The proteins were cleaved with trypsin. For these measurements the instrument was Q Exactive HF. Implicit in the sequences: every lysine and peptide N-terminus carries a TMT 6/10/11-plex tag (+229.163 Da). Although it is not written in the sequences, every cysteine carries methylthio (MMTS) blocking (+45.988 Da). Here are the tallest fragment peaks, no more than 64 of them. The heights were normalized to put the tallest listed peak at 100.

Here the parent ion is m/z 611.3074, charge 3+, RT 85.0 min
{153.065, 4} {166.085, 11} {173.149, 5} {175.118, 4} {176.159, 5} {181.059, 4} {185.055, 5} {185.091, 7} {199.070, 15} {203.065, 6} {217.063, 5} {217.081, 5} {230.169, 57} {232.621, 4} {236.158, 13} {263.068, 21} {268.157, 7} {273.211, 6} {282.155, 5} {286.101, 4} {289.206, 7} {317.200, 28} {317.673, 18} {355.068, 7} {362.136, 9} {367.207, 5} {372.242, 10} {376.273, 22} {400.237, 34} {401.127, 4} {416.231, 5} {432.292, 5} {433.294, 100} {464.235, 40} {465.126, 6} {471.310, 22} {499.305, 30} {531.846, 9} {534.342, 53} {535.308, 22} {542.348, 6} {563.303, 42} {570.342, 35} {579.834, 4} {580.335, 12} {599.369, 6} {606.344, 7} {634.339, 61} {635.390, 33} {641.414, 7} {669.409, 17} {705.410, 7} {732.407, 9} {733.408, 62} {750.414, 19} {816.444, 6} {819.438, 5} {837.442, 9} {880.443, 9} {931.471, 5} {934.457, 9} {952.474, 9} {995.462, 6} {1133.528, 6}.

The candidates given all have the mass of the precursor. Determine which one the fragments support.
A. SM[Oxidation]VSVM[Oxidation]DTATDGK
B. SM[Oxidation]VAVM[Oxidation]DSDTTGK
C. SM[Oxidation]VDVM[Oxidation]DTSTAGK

B. Counting the matched b and y ions gives 5 for A, 14 for B and 5 for C.

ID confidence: near certain
Fragment annotation:
m/z 185.055: int. DS-18
m/z 199.070: int. DT-18
m/z 203.065: int. DS
m/z 217.081: int. DT
m/z 230.169: whole tag
m/z 263.068: int. M[Oxidation]D
m/z 289.206: a1
m/z 317.200: b1
m/z 362.136: int. VM[Oxidation]D
m/z 376.273: y1
m/z 400.237: b2-64
m/z 433.294: y2
m/z 464.235: b2
m/z 465.126: int. M[Oxidation]DSD
m/z 499.305: b3-64
m/z 534.342: y3
m/z 535.308: a3
m/z 563.303: b3
m/z 570.342: b4-64
m/z 606.344: a4
m/z 634.339: b4
m/z 635.390: y4
m/z 669.409: b5-64
m/z 705.410: a5
m/z 732.407: y5-18
m/z 733.408: b5
m/z 750.414: y5
m/z 816.444: b6-64
m/z 819.438: y6-18
m/z 837.442: y6
m/z 880.443: b6
m/z 931.471: b7-64
m/z 934.457: y7-18
m/z 952.474: y7
m/z 995.462: b7
m/z 1133.528: b9-64